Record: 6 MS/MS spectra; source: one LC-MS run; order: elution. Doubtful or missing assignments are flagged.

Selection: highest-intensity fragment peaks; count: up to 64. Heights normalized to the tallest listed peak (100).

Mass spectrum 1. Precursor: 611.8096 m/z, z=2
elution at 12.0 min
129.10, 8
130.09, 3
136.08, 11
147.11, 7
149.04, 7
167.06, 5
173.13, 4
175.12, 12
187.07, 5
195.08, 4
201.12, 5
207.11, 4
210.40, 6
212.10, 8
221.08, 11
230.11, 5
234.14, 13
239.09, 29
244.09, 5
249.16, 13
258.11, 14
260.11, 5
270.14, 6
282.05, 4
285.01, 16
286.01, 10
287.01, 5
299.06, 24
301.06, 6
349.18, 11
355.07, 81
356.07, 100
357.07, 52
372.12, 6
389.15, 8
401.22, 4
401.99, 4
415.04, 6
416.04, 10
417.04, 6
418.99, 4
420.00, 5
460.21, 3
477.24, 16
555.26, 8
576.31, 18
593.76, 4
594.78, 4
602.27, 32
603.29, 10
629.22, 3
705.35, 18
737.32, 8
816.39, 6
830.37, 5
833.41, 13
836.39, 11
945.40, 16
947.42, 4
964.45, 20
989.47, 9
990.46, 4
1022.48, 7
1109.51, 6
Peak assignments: [(147.11, "y1"), (234.14, "y2"), (737.32, "y6"), (836.39, "y7"), (1022.48, "y9"), (1109.51, "y10"), (555.26, "y10 2+"), (201.12, "b2"), (989.47, "b9"), (129.10, "y1-H2O"), (130.09, "y1-NH3"), (270.14, "b3-H2O"), (173.13, "a2"), (603.29, "precursor-NH3 2+")]
Candidate: LSSVVTQHDSK plus a sodium ion in place of a proton (+21.982 Da), site not determined
How sure: about even
Precursor neutral mass: 1221.605 Da

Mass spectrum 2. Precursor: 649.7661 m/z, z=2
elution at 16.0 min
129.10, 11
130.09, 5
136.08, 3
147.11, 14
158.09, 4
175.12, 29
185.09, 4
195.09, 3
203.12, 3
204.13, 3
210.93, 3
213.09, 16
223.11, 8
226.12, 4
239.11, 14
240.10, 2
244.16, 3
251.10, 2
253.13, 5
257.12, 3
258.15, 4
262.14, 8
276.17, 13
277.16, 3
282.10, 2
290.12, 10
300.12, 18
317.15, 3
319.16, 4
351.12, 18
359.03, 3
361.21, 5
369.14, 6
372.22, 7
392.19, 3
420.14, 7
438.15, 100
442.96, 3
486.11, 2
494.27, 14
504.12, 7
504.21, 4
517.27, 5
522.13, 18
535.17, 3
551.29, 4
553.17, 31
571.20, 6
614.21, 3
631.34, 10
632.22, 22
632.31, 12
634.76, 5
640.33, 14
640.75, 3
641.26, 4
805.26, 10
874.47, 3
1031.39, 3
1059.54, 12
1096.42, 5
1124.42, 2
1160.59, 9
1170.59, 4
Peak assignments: -
Candidate: unknown
Precursor neutral mass: 1297.518 Da

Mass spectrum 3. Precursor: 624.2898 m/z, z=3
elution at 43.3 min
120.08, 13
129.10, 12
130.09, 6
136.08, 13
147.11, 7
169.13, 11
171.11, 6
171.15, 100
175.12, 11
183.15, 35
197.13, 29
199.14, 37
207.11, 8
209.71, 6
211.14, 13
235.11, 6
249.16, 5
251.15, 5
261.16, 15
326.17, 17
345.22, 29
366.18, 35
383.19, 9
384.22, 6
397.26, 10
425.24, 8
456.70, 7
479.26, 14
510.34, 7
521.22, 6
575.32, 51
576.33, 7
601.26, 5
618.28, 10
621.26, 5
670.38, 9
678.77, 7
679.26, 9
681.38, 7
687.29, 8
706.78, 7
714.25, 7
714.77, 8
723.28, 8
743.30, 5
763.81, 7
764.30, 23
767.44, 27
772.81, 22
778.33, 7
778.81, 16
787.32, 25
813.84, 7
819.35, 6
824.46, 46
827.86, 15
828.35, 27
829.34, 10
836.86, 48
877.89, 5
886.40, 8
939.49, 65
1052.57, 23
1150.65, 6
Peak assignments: [(147.11, "y1"), (261.16, "y2"), (618.28, "y5"), (687.29, "y11 2+"), (787.32, "y13 2+"), (836.86, "y14 2+"), (199.14, "b2"), (129.10, "y1-H2O"), (130.09, "y1-NH3"), (601.26, "y5-NH3"), (621.26, "y10-H2O 2+"), (678.77, "y11-NH3 2+"), (778.33, "y13-H2O 2+"), (778.81, "y13-NH3 2+"), (827.86, "y14-H2O 2+"), (828.35, "y14-NH3 2+"), (877.89, "y15-NH3 2+"), (171.15, "a2"), (120.08, "imm(F)")]
Candidate: VVVAENFDEIVNNENK with a calcium ion in place of two protons (+37.947 Da); the site is not settled
How sure: about even
Precursor neutral mass: 1869.848 Da

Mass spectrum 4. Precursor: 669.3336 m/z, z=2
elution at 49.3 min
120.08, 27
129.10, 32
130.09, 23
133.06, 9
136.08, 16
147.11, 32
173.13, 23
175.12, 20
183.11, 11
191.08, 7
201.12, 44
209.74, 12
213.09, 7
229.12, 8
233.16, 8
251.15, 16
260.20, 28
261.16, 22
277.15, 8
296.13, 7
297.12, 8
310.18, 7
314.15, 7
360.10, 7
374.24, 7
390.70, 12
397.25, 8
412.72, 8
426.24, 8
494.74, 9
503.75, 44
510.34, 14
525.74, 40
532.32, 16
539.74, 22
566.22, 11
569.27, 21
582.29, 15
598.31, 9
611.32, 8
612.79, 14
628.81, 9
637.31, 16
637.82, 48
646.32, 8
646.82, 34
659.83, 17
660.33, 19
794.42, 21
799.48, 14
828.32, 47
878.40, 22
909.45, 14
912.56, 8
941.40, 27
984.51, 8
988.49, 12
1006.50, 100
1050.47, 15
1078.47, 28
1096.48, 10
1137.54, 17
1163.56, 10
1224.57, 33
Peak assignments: [(147.11, "y1"), (260.20, "y2"), (397.25, "y3"), (510.34, "y4"), (909.45, "y7"), (1006.50, "y8"), (503.75, "y8 2+"), (1137.54, "y9"), (569.27, "y9 2+"), (1224.57, "y10"), (612.79, "y10 2+"), (201.12, "b2"), (566.22, "b5"), (828.32, "b7"), (941.40, "b8"), (1078.47, "b9"), (539.74, "b9 2+"), (129.10, "y1-H2O"), (130.09, "y1-NH3"), (988.49, "y8-H2O"), (494.74, "y8-H2O 2+"), (183.11, "b2-H2O"), (314.15, "b3-H2O"), (173.13, "a2"), (1050.47, "a9"), (660.33, "precursor-H2O 2+"), (229.12, "internal-DL"), (251.15, "internal-LH"), (120.08, "imm(F)")]
Candidate: ISMPDFDLHLK plus a sodium ion in place of a proton (+21.982 Da), site not determined
How sure: highly likely
Protein's organism: Homo sapiens | Precursor neutral mass: 1336.653 Da

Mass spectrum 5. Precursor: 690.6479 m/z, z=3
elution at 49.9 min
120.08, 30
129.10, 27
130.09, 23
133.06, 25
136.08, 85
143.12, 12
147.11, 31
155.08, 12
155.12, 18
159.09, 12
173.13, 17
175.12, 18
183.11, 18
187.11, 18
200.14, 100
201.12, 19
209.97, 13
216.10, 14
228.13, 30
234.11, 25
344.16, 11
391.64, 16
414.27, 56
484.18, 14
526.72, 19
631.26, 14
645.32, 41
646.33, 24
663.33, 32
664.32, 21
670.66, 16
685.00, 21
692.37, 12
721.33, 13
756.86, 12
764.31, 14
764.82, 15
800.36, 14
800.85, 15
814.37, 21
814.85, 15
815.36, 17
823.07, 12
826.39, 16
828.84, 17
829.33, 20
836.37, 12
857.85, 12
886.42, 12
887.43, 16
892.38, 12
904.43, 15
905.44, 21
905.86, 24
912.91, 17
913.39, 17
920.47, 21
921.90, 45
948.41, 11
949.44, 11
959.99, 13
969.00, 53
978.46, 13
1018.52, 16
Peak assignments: [(147.11, "y1"), (414.27, "y4"), (721.33, "y14 2+"), (800.36, "y16 2+"), (921.90, "y18 2+"), (978.46, "y19 2+"), (228.13, "b2"), (129.10, "y1-H2O"), (130.09, "y1-NH3"), (912.91, "y18-H2O 2+"), (913.39, "y18-NH3 2+"), (200.14, "a2"), (120.08, "imm(F)"), (159.09, "imm(W)")]
Candidate: NIGWGTDQGIGGFGEEPGIK + a potassium ion in place of a proton (+37.956 Da) (site open)
How sure: less likely
Precursor neutral mass: 2068.922 Da

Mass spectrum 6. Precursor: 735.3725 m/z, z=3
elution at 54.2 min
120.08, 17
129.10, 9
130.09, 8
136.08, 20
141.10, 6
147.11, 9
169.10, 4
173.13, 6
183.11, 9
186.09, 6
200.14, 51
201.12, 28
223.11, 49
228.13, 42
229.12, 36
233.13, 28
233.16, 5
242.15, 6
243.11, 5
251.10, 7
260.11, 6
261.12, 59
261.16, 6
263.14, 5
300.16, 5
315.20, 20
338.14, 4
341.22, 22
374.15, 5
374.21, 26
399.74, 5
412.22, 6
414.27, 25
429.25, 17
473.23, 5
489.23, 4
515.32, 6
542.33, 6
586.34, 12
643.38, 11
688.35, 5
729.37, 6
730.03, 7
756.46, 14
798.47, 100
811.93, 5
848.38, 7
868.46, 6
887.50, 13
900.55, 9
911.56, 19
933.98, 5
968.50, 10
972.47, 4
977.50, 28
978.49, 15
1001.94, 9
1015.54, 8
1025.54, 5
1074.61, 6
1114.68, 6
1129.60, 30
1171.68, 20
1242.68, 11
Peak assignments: [(147.11, "y1"), (811.93, "y15 2+"), (868.46, "y16 2+"), (933.98, "y17 2+"), (977.50, "y18 2+"), (251.10, "b2"), (338.14, "b3"), (129.10, "y1-H2O"), (130.09, "y1-NH3"), (968.50, "y18-H2O 2+"), (223.11, "a2"), (729.37, "precursor-H2O 3+"), (136.08, "imm(Y)")]
Candidate: SYSMIVNNLLKPISVEGSSK with a calcium ion in place of two protons (+37.947 Da) (unlocalised)
How sure: about even
Precursor neutral mass: 2203.096 Da

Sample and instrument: Sample species: Homo sapiens. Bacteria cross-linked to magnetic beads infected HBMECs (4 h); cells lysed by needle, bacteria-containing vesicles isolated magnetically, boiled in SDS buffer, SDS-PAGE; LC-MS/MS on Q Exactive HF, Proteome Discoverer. Sample conditions: strain: HBMEC (human brain microvascular endothelial cells). Proteins were digested with trypsin. Recorded with HCD fragmentation (instrument: Q Exactive HF).